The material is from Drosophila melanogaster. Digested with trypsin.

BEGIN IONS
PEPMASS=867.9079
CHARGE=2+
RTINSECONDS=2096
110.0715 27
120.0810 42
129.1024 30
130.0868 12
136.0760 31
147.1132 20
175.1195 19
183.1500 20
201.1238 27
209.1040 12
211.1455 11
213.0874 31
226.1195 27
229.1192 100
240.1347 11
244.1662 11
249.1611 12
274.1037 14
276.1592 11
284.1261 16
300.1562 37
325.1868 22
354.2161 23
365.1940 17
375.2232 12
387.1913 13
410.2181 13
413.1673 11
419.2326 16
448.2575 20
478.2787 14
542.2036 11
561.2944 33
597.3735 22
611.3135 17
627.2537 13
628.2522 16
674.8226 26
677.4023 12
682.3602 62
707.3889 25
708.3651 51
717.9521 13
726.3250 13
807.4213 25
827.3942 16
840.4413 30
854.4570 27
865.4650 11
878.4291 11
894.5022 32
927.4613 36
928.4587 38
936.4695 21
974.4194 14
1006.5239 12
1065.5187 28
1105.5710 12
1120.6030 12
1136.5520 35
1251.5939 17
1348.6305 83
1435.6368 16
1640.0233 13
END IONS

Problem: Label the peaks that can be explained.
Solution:
- y1, 147.1132
- y2, 276.1592
- y3, 375.2232
- y5, 561.2944
- y6, 708.3651
- y7, 807.4213
- y8, 936.4695
- y9, 1065.5187
- y10, 1136.5520
- y11, 1251.5939
- y12, 1348.6305
- y12++, 674.8226
- y13, 1435.6368
- b2, 229.1192
- b3, 300.1562
- b4, 387.1913
- y1-H2O, 129.1024
- y1-NH3, 130.0868
- a2, 201.1238
- PD internal, 213.0874
- DAS internal, 274.1037
- PDA internal, 284.1261
- PDAE internal, 413.1673
- immonium F, 120.0810

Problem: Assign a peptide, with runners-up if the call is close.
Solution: {"IDASPDAEEVFGEVEK": "confident, 99%"}